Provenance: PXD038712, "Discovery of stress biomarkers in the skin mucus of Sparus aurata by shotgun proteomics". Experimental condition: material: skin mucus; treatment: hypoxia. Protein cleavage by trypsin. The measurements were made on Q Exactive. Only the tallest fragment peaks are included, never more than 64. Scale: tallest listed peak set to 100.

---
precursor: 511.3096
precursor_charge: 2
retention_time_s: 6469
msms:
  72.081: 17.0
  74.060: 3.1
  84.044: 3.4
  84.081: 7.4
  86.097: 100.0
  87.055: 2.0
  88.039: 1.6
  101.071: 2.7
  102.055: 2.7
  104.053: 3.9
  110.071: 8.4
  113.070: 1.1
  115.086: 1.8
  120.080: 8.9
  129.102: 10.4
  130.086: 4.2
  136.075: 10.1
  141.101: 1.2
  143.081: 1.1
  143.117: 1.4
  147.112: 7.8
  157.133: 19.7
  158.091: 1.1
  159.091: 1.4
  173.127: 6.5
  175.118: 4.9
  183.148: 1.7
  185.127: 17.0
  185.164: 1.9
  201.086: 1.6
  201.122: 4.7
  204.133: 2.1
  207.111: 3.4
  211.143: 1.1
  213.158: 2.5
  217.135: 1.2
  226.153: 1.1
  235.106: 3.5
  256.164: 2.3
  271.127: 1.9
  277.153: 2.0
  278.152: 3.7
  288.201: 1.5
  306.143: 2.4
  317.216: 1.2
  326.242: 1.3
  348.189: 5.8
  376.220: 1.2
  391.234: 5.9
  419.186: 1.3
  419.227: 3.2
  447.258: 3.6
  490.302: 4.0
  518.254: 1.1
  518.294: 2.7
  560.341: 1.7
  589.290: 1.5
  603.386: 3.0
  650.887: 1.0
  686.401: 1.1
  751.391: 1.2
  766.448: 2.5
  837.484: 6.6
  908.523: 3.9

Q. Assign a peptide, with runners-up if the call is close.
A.
1. IAAYLVLMK (confidence 99%)

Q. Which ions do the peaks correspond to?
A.
ion	m/z
immonium V	72.081
immonium K-NH3	84.081
immonium L/I	86.097
immonium M	104.053
internal AA-CO	115.086
y1-H2O+	129.102
y1-NH3+	130.086
immonium Y	136.075
internal AA	143.081
y1+	147.112
a2+	157.133
b2+	185.127
internal LV-CO	185.164
internal AY-CO	207.111
internal LV	213.158
internal AY	235.106
b3+	256.164
internal YL	277.153
y2+	278.152
internal AAY	306.143
internal LVL	326.242
internal AYL	348.189
internal YLV	376.220
y3+	391.234
b4+	419.227
internal AYLV	447.258
y4+	490.302
y5+	603.386
y6+	766.448
y7+	837.484
y8+	908.523

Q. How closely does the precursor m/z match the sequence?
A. Error in ppm: +0.5 (calculated m/z 511.3094).

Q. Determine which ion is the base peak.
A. The peak at m/z 86.097 is assigned to immonium L/I, which represents the immonium ion of leucine or isoleucine.

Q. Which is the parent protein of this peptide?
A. Apolipoprotein B-100-like (LOC115574656, A0A671W857), residues 531 to 539 (not unique: other genes encoding it, 1).

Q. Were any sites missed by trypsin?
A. No missed sites.